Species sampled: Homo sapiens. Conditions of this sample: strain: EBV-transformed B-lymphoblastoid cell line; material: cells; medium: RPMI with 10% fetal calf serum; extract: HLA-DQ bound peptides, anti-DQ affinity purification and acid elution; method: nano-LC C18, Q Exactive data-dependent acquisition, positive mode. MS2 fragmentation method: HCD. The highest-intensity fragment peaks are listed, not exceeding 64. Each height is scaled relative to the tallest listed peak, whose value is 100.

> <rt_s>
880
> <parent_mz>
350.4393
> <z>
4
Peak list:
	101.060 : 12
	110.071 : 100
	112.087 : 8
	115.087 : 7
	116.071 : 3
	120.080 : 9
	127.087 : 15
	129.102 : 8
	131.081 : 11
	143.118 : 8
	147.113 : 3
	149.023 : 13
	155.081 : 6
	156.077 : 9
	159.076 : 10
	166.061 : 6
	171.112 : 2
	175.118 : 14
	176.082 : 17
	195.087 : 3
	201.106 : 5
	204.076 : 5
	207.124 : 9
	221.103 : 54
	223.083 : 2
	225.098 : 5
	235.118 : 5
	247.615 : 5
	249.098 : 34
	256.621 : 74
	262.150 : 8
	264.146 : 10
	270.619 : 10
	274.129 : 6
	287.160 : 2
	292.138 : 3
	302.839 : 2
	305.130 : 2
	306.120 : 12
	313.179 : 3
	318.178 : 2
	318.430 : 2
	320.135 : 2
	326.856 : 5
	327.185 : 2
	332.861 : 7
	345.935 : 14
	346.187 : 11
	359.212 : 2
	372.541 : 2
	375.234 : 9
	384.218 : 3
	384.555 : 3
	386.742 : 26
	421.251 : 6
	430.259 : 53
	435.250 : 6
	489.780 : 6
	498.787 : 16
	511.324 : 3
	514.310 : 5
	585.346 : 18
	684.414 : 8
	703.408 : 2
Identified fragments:
mz,ion
175.118,y1
262.150,y2
375.234,y3
386.742,y7++
430.259,y8++
498.787,y9++
332.861,y9+++
384.218,y11+++
249.098,b2
306.120,b3
270.619,b5++
514.310,y4-NH3
585.346,y5-NH3
684.414,y6-NH3
421.251,y8-H2O++
489.780,y9-H2O++
305.130,b6-H2O++
221.103,a2
345.935,p-H2O++++
127.087,GP-CO internal
131.081,SA-CO internal
143.118,AV-CO internal
155.081,GP internal
159.076,SA internal
171.112,AV internal
195.087,HG internal
207.124,PH-CO internal
225.098,HS internal
235.118,PH internal
292.138,HGP internal
110.071,H immonium
112.087,R-NH3 immonium
346.187,p-H2O++++ iso1
384.555,y11+++ iso1
Possible peptides: {"(-17.03)-QHGPHSAVARISR": 0.99}
PTMs: cyclisation to pyroglutamate on the N-terminus | Mass error: +0.3 ppm | Share of listed intensity explained: 69% | Bond coverage: 8 of 12 | Protein: Syntaxin-11 (STX11, O75558) | Protein positions: 117-129 | Protein's organism: Homo sapiens | Measured neutral mass: 1397.728 Da | Residues the ladder does not order: Q1-H2, A7-R10